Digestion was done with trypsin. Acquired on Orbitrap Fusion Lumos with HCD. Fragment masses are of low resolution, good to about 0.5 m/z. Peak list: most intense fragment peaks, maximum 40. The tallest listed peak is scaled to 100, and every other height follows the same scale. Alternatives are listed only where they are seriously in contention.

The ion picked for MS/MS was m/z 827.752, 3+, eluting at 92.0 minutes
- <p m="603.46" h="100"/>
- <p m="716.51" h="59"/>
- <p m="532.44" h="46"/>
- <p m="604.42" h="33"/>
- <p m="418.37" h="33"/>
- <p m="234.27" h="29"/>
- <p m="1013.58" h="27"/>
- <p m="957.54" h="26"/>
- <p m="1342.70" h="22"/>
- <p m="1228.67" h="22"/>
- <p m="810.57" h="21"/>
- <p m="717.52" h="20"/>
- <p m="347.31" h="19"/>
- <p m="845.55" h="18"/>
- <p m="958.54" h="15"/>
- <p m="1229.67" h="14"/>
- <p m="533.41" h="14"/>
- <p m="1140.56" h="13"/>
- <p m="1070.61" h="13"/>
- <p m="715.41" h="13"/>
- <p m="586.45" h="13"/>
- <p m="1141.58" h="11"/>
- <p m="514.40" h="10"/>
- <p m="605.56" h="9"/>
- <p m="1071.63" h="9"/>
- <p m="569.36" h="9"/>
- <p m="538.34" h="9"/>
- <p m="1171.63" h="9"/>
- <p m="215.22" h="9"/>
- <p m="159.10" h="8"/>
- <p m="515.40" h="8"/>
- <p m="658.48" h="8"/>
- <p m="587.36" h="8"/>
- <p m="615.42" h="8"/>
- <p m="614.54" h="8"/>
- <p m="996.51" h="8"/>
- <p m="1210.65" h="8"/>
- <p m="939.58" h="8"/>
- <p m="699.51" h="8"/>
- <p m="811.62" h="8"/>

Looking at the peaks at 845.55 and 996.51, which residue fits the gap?
Subtraction gives 150.96, which matches the residue mass of cysteine (C) with trioxidation (150.99).

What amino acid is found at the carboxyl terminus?
Lysine, i.e. K.

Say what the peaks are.
y2 at 234.27, y3 at 347.31, y4 at 418.37, y5 at 532.44, y6 at 603.46, y7 at 716.51, y8 at 845.55, y9 at 996.51, y11 at 1140.56, b6 at 658.48, b7 at 715.41, b9 at 957.54, b10 at 1070.61, b11 at 1171.63, b12 at 1228.67, y5-H2O at 514.40, y7-NH3 at 699.51, b9-H2O at 939.58, b12-H2O at 1210.65, b11²⁺ or y6-NH3 at 586.45, y5 M+1 at 533.41, y6 M+1 at 604.42, y7 M+1 at 717.52, b9 M+1 at 958.54, b10 M+1 at 1071.63, y11 M+1 at 1141.58, b12 M+1 at 1229.67

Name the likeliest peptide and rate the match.
IKEEGTGIELTGIGSC(+47.98)EIANALSK
Probability: 90%

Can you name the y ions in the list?
y2, y3, y4, y5, y6, y7, y8, y9 and y11.

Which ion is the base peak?
The ion y6 gives the peak at m/z 603.46; it corresponds to the last 6 residues (ANALSK), charge 1+.